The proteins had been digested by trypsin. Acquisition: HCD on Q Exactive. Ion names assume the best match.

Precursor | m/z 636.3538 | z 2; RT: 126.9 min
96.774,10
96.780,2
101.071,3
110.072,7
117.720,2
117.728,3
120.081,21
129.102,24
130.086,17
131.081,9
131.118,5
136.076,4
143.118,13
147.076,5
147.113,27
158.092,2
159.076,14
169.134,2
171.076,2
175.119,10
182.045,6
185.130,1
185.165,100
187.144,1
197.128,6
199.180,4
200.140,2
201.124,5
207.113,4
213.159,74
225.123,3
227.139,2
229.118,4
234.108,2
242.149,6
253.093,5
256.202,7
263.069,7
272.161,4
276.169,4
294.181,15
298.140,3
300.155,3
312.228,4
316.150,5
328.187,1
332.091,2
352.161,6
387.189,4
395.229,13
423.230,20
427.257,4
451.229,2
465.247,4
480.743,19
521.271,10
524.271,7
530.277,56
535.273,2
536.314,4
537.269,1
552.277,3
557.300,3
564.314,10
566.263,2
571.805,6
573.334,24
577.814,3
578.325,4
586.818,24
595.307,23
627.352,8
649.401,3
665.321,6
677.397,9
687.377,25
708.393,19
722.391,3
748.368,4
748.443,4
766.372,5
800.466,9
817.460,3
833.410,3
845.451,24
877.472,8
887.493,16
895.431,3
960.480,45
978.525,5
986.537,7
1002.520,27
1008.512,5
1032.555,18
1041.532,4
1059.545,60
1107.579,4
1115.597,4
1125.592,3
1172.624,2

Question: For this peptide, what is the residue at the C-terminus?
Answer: K, lysine.

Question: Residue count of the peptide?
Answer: 11 amino acid residues.

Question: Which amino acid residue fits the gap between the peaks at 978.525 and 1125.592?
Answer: A residue mass of 147.068, that of phenylalanine (F), matches the observed gap of 147.067.

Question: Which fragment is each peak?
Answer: a2 (185.165), b2 (213.159), y9 (1059.545), y9(2+) (530.277), y8 (960.480), y1 (147.113), y10(2+) (586.818), y7 (845.451), y1-H2O (129.102), y5 (595.307), immonium F (120.081), y7(2+) (423.230), y8(2+) (480.743), y6 (708.393), y1-NH3 (130.086), y2 (294.181), y3 (395.229), y9-H2O(2+) (521.271), b5 (564.314), b6 (677.397), b8 (877.472), prec-H2O(2+) (627.352), immonium H (110.072), y4 (524.271), int(VDH) (352.161), b9 (978.525), int(DH) (253.093), b4 (427.257), y2-H2O (276.169), b3 (312.228), int(IVDH) (465.247), b10-H2O (1107.579), y9-H2O (1041.532), a6 (649.401), y10-H2O(2+) (577.814), b10 (1125.592), y10 (1172.624), int(HLAE) (451.229), int(LA) (185.130), int(IVD) (328.187)

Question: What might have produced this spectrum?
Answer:
* VIVDHLAETFK (near certain, 99%)

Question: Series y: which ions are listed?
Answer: y1, y2, y3, y4, y5, y6, y7, y8, y9 and y10.

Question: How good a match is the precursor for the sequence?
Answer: The deviation from the calculated m/z of 636.3533 is +0.7 ppm.